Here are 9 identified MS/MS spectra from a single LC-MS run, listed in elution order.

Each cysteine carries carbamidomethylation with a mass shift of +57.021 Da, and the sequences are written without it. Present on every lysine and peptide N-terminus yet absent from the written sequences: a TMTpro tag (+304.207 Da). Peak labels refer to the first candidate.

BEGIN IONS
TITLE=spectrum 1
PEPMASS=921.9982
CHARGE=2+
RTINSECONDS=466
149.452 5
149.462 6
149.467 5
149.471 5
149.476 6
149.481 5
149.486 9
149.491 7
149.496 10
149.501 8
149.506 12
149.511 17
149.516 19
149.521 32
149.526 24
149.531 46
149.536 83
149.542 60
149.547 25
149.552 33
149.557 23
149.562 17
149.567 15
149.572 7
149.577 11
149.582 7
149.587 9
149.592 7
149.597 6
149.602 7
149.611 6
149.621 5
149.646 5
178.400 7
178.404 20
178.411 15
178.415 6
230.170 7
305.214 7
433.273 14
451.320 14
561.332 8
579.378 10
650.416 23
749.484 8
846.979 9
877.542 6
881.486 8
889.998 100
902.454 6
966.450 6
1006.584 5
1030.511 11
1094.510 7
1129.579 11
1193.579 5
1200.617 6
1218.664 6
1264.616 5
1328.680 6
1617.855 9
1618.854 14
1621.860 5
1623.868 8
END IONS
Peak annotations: 890.00 is p-CH4SO 2+, 650.42 is y3, 451.32 is y1, 433.27 is b1, 1030.51 is b6-CH4SO, 1129.58 is b7-CH4SO, 579.38 is y2, 561.33 is b2, 749.48 is y4, 305.21 is whole tag, 1094.51 is b6, 877.54 is y5, 1200.62 is b8-CH4SO, 1328.68 is b9-CH4SO, 966.45 is b5, 902.45 is b5-CH4SO, 1218.66 is y8-CH4SO, 1006.58 is y6, 1264.62 is b8, 1193.58 is b7
First choice: QQM(ox)EEQVAQK (very likely)
Protein: Switch-associated protein 70 (SWAP70, Q9UH65)

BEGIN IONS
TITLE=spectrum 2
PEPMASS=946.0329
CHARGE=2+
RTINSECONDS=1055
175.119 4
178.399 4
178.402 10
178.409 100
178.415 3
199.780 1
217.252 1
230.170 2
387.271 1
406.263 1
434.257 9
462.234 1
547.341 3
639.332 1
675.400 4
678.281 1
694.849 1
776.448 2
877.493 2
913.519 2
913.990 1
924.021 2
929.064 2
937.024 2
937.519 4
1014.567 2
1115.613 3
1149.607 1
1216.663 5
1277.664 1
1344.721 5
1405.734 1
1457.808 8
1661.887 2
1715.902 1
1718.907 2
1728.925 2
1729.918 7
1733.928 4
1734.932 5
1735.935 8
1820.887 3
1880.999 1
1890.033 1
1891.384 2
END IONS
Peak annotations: 434.26 is b1, 1457.81 is y13, 1216.66 is y11, 1344.72 is y12, 937.52 is p-NH3 2+, 175.12 is y1, 675.40 is b3, 1115.61 is y10, 547.34 is b2, 1014.57 is y9, 913.52 is y8, 937.02 is p-H2O 2+, 877.49 is b5, 776.45 is b4, 387.27 is y3, 1405.73 is b10, 406.26 is a1, 1149.61 is b8, 1277.66 is b9
First choice: EIQTTTGNQQVLVR (near certain)
Protein: Retinol dehydrogenase 11 (RDH11, Q8TC12)

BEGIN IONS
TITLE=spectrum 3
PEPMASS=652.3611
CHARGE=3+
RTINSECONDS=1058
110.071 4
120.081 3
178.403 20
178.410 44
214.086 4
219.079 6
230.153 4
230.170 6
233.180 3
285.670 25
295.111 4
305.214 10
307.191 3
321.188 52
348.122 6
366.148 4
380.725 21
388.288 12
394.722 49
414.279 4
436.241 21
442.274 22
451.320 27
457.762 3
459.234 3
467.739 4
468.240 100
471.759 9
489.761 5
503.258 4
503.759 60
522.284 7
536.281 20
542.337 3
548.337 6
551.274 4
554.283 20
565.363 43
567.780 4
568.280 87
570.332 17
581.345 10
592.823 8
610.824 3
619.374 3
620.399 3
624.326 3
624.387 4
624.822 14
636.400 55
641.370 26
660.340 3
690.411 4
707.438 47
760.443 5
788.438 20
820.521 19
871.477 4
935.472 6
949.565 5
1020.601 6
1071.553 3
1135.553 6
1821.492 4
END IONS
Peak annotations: 468.24 is b5 2+, 568.28 is b7 2+, 503.76 is b6 2+, 636.40 is y3, 321.19 is b3 2+, 394.72 is b4 2+, 707.44 is y4, 565.36 is y2, 451.32 is y1, 641.37 is b3, 285.67 is b2 2+, 442.27 is b1, 788.44 is b4, 820.52 is y5, 570.33 is b2, 624.82 is b8 2+, 305.21 is whole tag, 348.12 is internal M(ox)AE, 1020.60 is y7, 1135.55 is b7, 935.47 is b5, 219.08 is internal M(ox)A, 548.34 is y2-NH3, 949.57 is y6, 760.44 is a4, 366.15 is internal AFM(ox), 414.28 is a1, 295.11 is internal FM(ox), 690.41 is y4-NH3, 110.07 is immonium H, 871.48 is b5-CH4SO, 660.34 is b9 2+, 1071.55 is b7-CH4SO, 542.34 is a2, 120.08 is immonium F, 459.23 is b5-H2O 2+, 619.37 is y3-NH3
First choice: HQAFM(ox)AELAANK (near certain)
Protein: Spectrin beta chain, non-erythrocytic 2 (SPTBN2, O15020)

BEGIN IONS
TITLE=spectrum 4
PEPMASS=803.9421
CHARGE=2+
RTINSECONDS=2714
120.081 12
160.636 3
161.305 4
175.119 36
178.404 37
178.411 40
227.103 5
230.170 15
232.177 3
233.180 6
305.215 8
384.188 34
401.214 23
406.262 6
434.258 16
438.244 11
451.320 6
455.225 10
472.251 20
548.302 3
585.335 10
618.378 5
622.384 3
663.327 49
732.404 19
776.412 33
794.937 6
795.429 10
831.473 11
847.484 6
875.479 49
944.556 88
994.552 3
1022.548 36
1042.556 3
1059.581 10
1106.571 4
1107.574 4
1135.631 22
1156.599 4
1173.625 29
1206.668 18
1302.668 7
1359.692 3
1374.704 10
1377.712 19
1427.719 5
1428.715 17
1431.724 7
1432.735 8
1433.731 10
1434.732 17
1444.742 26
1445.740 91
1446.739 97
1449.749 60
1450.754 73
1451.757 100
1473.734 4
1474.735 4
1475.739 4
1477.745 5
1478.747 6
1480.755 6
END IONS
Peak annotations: 944.56 is y8, 875.48 is b5, 663.33 is b3, 1022.55 is b6, 175.12 is y1, 384.19 is y3-NH3, 776.41 is b4, 1173.63 is y10, 401.21 is y3, 1135.63 is b7, 472.25 is y4, 732.40 is y6, 1206.67 is b8, 434.26 is b1, 120.08 is immonium F, 831.47 is y7, 795.43 is p-NH3 2+, 1059.58 is y9, 455.23 is y4-NH3, 585.34 is y5, 305.22 is whole tag, 794.94 is p-H2O 2+, 406.26 is a1, 847.48 is a5, 227.10 is internal PE, 1156.60 is y10-NH3, 548.30 is b2, 994.55 is a6, 1042.56 is y9-NH3
First choice: ENDLVFLAPER (near certain)
Protein: Probable helicase senataxin (SETX, Q7Z333)

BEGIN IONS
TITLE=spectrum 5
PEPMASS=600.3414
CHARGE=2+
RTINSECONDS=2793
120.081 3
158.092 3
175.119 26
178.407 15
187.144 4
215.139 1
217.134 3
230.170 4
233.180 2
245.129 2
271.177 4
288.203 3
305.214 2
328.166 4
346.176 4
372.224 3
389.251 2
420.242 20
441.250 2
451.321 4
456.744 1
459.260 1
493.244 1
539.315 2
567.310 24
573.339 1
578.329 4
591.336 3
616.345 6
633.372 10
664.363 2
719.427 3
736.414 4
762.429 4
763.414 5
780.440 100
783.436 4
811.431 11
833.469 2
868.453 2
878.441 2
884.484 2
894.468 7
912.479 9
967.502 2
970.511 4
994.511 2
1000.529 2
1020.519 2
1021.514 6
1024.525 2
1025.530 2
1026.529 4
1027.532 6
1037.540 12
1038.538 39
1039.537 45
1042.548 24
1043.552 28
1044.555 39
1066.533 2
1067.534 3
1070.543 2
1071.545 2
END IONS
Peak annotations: 780.44 is y6, 175.12 is y1, 567.31 is b2, 420.24 is b1, 811.43 is b4, 633.37 is y5, 912.48 is b5, 894.47 is b5-H2O, 616.35 is y5-NH3, 763.41 is y6-NH3, 187.14 is internal TI-CO, 783.44 is a4, 346.18 is internal PFT, 762.43 is y6-H2O, 271.18 is y2-NH3, 328.17 is internal PFT-H2O, 288.20 is y2, 372.22 is y3-NH3, 158.09 is y1-NH3, 120.08 is immonium F, 217.13 is internal FP-CO, 591.34 is p-H2O 2+, 389.25 is y3, 539.32 is a2, 305.21 is whole tag, 245.13 is internal FP, 664.36 is b3, 884.48 is a5, 459.26 is internal PFTI, 493.24 is internal FPFT, 215.14 is internal TI
First choice: DFPFTIR (near certain)
Protein: Polyribonucleotide nucleotidyltransferase 1, mitochondrial (PNPT1, Q8TCS8)

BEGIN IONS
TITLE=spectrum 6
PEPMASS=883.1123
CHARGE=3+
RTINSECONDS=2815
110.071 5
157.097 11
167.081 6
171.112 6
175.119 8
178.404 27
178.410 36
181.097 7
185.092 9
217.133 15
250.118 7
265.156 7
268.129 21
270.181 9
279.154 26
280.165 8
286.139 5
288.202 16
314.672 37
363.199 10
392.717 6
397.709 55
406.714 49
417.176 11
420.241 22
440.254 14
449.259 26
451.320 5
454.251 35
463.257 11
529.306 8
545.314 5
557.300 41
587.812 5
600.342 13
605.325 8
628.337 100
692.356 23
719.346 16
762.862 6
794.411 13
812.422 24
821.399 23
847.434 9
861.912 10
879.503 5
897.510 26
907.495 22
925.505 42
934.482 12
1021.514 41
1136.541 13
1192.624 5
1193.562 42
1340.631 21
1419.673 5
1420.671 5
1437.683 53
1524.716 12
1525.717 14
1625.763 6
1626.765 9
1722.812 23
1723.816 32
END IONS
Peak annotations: 628.34 is b3, 397.71 is b5-H2O 2+, 1437.68 is y13, 406.71 is b5 2+, 925.51 is b6, 1193.56 is y11, 557.30 is b2, 1021.51 is y9, 314.67 is b3 2+, 454.25 is b6-H2O 2+, 1723.82 is y16 isotope, 897.51 is a6, 279.15 is b2 2+, 812.42 is b5, 692.36 is y6, 821.40 is y7, 1722.81 is y16, 907.50 is b6-H2O, 420.24 is b1, 268.13 is internal PTS-H2O, 1340.63 is y12, 288.20 is y2, 719.35 is y13 2+, 1525.72 is y14 isotope, 794.41 is b5-H2O, 1136.54 is y10, 600.34 is a3, 1524.72 is y14, 934.48 is y8, 417.18 is internal PFGD, 463.26 is b6 2+, 157.10 is internal PS-CO, 861.91 is y16 2+, 363.20 is b4 2+, 1626.77 is y15 isotope, 185.09 is internal PS, 605.33 is y5, 175.12 is y1, 529.31 is a2, 1625.76 is y15, 167.08 is internal PS-H2O, 762.86 is y14 2+, 1420.67 is y13-H2O isotope, 286.14 is internal PTS, 110.07 is immonium H, 1192.62 is b9-H2O, 1419.67 is y13-H2O
First choice: DHAPSIPTSPFGDSLESSTELR (near certain)
Protein: Microtubule cross-linking factor 1 (MTCL1, Q9Y4B5)

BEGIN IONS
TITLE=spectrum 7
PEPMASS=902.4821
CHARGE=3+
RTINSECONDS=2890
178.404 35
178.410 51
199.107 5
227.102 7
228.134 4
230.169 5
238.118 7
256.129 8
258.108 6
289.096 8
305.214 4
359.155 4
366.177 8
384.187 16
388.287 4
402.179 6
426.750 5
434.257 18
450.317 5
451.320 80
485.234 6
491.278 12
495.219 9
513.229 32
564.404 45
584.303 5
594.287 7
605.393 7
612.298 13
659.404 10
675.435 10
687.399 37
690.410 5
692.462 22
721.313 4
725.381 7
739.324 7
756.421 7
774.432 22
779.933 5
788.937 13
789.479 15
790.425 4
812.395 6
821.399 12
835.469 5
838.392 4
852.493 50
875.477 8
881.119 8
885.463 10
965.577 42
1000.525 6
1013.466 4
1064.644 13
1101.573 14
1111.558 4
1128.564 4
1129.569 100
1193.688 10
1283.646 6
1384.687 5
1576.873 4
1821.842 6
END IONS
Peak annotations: 1129.57 is b8, 451.32 is y1, 852.49 is y4, 564.40 is y2, 965.58 is y5, 687.40 is b4, 513.23 is internal PGTQE, 692.46 is y3, 774.43 is b5, 434.26 is b1, 384.19 is internal PGTQ, 1101.57 is a8, 1064.64 is y6, 788.94 is y11 2+, 612.30 is internal PGTQEV, 491.28 is b2, 675.44 is y3-NH3, 659.40 is a4, 885.46 is b6-H2O, 1193.69 is y7, 256.13 is internal PGT, 289.10 is internal CQ, 756.42 is b5-H2O, 227.10 is internal EP, 238.12 is internal PGT-H2O, 1283.65 is b10, 258.11 is internal QE, 1000.53 is b7, 402.18 is internal LCQ, 426.75 is y4 2+, 835.47 is y4-NH3, 1384.69 is b11, 779.93 is y11-H2O 2+, 199.11 is internal EP-CO, 1576.87 is y11, 1111.56 is b8-H2O, 359.16 is internal TQE, 305.21 is whole tag
First choice: EGPVSEPEPGTQEVLCQLK (near certain)
Protein: Pleckstrin homology domain-containing family M member 2 (PLEKHM2, Q8IWE5)

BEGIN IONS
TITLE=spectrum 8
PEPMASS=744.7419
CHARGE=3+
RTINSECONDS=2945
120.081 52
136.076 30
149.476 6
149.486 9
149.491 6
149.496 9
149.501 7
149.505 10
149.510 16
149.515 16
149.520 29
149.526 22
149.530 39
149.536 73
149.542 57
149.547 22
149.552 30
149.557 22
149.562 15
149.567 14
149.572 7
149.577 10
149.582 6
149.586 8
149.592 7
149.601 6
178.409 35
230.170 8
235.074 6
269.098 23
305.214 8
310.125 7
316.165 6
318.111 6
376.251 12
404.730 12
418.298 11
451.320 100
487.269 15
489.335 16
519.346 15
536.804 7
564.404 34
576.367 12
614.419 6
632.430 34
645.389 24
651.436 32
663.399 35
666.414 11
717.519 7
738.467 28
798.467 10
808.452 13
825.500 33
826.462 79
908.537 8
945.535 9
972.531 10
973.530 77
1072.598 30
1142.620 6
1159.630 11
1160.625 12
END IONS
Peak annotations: 451.32 is y1, 826.46 is b5, 973.53 is b6, 120.08 is immonium F, 663.40 is b4, 564.40 is y2, 825.50 is y5, 651.44 is y3, 1072.60 is b7, 136.08 is immonium Y, 738.47 is y4, 645.39 is b4-H2O, 489.34 is b2, 808.45 is b5-H2O, 376.25 is b1, 576.37 is b3, 1160.63 is y8, 1159.63 is b8, 798.47 is a5, 972.53 is y6, 945.54 is a6, 305.21 is whole tag, 908.54 is y6-CH4SO, 235.07 is internal M(ox)S
First choice: AISSYFVSTM(ox)SSSIK (near certain)
Protein: Core histone macro-H2A.1 (MACROH2A1, O75367)

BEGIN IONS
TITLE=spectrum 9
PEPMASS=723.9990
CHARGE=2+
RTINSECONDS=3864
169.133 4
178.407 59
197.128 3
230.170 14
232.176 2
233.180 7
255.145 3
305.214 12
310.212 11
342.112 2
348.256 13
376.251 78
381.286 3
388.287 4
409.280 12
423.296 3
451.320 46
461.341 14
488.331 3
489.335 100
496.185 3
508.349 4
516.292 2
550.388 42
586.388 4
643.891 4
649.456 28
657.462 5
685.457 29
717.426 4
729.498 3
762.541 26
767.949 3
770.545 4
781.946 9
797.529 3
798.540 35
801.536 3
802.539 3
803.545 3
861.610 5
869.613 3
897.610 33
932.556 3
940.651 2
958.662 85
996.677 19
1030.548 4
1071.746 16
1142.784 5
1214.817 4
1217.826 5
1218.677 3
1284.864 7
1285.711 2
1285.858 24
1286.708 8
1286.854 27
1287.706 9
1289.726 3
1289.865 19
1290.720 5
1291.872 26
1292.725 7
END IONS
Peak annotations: 489.34 is b2, 958.66 is y6, 376.25 is b1, 451.32 is y1, 550.39 is y2, 798.54 is b5, 897.61 is b6, 685.46 is b4, 649.46 is y3, 762.54 is y4, 996.68 is b7, 1071.75 is y7, 461.34 is a2, 348.26 is a1, 409.28 is internal PVLV, 305.21 is whole tag, 310.21 is internal LPV, 657.46 is a4, 861.61 is y5, 586.39 is b3, 508.35 is internal PVLVV, 770.55 is a5, 169.13 is internal PV-CO, 197.13 is internal PV, 869.61 is a6, 423.30 is internal LPVL
First choice: ALPVLVVK (near certain)
Protein: Tuberin (TSC2, P49815)

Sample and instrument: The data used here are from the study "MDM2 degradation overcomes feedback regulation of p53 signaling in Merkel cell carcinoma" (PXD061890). Origin (species): Homo sapiens. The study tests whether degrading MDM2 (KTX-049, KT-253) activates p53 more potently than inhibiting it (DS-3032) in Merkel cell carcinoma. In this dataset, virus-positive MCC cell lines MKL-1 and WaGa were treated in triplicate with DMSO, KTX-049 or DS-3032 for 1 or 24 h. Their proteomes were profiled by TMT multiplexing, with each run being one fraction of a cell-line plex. Protease: trypsin. Precursors were fragmented using HCD; instrument: Orbitrap Fusion Lumos.